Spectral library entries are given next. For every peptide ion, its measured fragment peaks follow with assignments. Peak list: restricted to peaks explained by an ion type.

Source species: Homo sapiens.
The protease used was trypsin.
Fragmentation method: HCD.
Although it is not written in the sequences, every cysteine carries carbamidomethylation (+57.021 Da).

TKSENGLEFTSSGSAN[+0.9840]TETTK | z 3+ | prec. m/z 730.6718
(120.080,100) [immonium F]
(129.102,90) [y1-H2O]
(147.113,34) [y1]
(230.150,35) [b2]
(300.156,24) [b3-NH3]
(349.208,25) [y3]
(478.248,16) [y4]
(579.296,64) [y5]
(694.324,89) [y6]
(713.353,91) [b7-NH3]
(765.355,47) [y7]
(852.390,39) [y8]
(859.412,78) [b8]
(909.412,76) [y9]
(996.438,24) [y10]
(1006.476,28) [b9]
(1065.456,28) [y11-H2O]
(1083.470,39) [y11]
Assignment confidence: firm

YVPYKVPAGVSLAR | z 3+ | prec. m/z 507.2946
(112.087,6) [immonium R-NH3]
(136.076,100) [immonium Y]
(175.119,36) [y1]
(235.144,65) [a2]
(246.156,6) [y2]
(263.138,11) [b2]
(385.729,5) [y8++]
(389.219,11) [internal PYK]
(419.914,9) [y12+++]
(446.274,22) [y4]
(488.288,22) [internal VPYK]
(602.361,9) [y6]
(770.451,65) [y8]
(869.522,13) [y9]
(997.607,6) [y10]
Assignment confidence: firm

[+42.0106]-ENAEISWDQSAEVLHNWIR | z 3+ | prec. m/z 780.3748
(101.071,5) [immonium Q]
(102.055,8) [immonium E]
(144.066,9) [a1]
(159.091,11) [immonium W]
(175.119,11) [y1]
(201.086,10) [internal AE]
(244.092,9) [internal DQ]
(246.124,6) [internal SW-CO]
(258.108,6) [a2]
(268.093,27) [b2-H2O]
(274.118,9) [internal SW]
(286.103,36) [b2]
(339.130,21) [b3-H2O]
(340.113,6) [b3-NH3]
(357.140,25) [b3]
(389.145,7) [internal SWD]
(468.170,13) [b4-H2O]
(469.156,15) [b4-NH3]
(474.284,7) [y3]
(486.180,24) [b4]
(588.321,22) [y4]
(612.830,7) [y10++]
(667.851,6) [y11-H2O++]
(668.345,9) [y11-NH3++]
(676.858,17) [y11++]
(725.383,30) [y5]
(734.370,25) [y12++]
(827.406,21) [y13++]
(827.909,29) [y13++ M+1]
(838.465,28) [y6]
(861.917,5) [y14-H2O++]
(862.418,15) [y14-NH3++]
(870.925,74) [y14++]
(871.426,100) [y14++ M+1]
(927.466,34) [y15++]
(927.968,56) [y15++ M+1]
(937.539,18) [y7]
(983.479,12) [y16-NH3++]
(991.988,20) [y16++]
(1027.504,8) [y17++]
(1028.011,19) [y17++ M+1]
(1066.583,17) [y8]
(1137.614,20) [y9]
(1206.636,4) [y10-H2O]
(1224.647,30) [y10]
(1352.689,6) [y11]
(1467.721,19) [y12]
Assignment confidence: firm

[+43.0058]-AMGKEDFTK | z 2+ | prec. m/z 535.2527
(115.050,12) [b1]
(120.081,17) [immonium F]
(129.102,56) [y1-H2O]
(130.086,25) [y1-NH3]
(147.113,30) [y1]
(186.123,22) [internal GK]
(230.149,8) [y2-H2O]
(246.090,7) [b2]
(248.160,20) [y2]
(317.163,5) [internal MGK]
(395.228,20) [y3]
(412.710,22) [y7++]
(430.192,15) [internal GKED]
(478.230,35) [y8++]
(510.254,17) [y4]
(621.287,11) [y5-H2O]
(639.297,32) [y5]
(675.275,10) [b6]
(767.393,17) [y6]
(806.403,10) [y7-H2O]
(824.413,100) [y7]
(955.452,20) [y8]
Assignment confidence: firm